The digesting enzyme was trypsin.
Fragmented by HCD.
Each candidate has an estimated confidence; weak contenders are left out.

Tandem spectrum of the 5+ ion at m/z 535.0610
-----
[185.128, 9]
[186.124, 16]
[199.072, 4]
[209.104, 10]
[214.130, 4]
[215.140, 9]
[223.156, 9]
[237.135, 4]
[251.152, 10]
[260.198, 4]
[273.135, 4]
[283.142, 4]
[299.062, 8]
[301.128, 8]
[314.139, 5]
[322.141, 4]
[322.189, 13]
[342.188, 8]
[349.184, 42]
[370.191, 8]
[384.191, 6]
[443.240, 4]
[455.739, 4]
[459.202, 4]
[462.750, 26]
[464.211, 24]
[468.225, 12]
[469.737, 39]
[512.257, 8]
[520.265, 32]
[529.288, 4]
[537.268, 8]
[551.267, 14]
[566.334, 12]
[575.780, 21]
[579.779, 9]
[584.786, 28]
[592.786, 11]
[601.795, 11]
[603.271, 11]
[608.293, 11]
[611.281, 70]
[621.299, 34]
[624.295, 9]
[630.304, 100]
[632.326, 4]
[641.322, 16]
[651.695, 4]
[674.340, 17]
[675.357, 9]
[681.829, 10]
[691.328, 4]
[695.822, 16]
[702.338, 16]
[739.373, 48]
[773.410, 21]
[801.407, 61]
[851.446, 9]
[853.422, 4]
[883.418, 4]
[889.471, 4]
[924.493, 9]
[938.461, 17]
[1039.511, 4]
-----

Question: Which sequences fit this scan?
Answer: RGQTC[Carbamidomethyl]VVHYTGMLEDGKKFDSSR [0.99]

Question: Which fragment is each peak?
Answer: 349.184 y_3+, 464.211 y_4+, 611.281 y_5+, 739.373 y_6+, 370.191 y_6++, 924.493 y_8+, 462.750 y_8++, 1039.511 y_9+, 520.265 y_9++, 584.786 y_10++, 641.322 y_11++, 624.295 y_16+++, 214.130 b_2+, 342.188 b_3+, 443.240 b_4+, 603.271 b_5+, 702.338 b_6+, 801.407 b_7+, 938.461 b_8+, 469.737 b_8++, 551.267 b_9++, 601.795 b_10++, 630.304 b_11++, 695.822 b_12++, 575.780 y_10-H2O++, 632.326 y_11-H2O++, 592.786 b_10-H2O++, 621.299 b_11-H2O++, 674.340 a_6+, 773.410 a_7+, 186.124 int. GK, 237.135 int. VH, 273.135 int. HY-CO, 301.128 int. HY, 322.141 int. YTG, 459.202 int. HYTG

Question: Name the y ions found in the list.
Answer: y3, y4, y5, y6, y8, y9, y10, y11 and y16.

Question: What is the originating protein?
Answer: Peptidyl-prolyl cis-trans isomerase FKBP1A (FKBP1A, P62942), residues 19 to 41.